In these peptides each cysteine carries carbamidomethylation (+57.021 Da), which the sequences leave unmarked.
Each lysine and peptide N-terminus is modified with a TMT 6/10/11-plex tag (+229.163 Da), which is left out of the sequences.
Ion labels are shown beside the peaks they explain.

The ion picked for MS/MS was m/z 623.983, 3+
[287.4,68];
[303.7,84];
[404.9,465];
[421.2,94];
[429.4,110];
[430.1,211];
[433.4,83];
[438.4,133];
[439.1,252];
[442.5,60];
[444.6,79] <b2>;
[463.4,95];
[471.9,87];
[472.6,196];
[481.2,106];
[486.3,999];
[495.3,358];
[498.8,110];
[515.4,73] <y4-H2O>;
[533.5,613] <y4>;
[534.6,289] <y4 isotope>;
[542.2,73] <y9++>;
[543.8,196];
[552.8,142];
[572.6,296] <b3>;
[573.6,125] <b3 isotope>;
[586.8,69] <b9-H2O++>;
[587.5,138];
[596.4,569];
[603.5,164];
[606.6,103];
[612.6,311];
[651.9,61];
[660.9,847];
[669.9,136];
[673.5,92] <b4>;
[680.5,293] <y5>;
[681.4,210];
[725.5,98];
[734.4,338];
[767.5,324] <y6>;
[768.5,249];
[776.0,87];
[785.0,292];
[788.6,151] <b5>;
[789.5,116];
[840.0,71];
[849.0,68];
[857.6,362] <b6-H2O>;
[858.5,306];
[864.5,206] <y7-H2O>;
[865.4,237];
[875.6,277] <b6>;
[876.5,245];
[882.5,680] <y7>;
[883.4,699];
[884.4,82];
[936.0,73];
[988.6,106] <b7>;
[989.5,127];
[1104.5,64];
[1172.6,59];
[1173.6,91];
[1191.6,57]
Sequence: TLQTDSIDSFETQR
Certainty: very high, 99%
Modifications: only the fixed ones | Calculated monoisotopic mass: 1868.9319 Da | Explained intensity: 30% | Backbone bonds with an ion: 9 of 13 | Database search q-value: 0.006 | Source protein: Retinoblastoma-associated protein (RB1, P06400) | Species: Homo sapiens | Precursor neutral mass: 1868.927 Da | Residues the ladder does not order: T1-L2, E11-R14

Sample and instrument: This sample is of Homo sapiens origin. Recorded for this sample: run type: fraction series; strain: Jurkat; material: cells; health: T-cell acute lymphoblastic leukemia cell line; time: 4 hours; tmt channels: vehicle (DMSO) x3, ALV1 1 µM, ALV2 1 µM; fraction: 1. The digestion used trypsin. Acquisition details: instrument Orbitrap Fusion Lumos, fragmentation CID. Fragment tolerance: 0.5 m/z.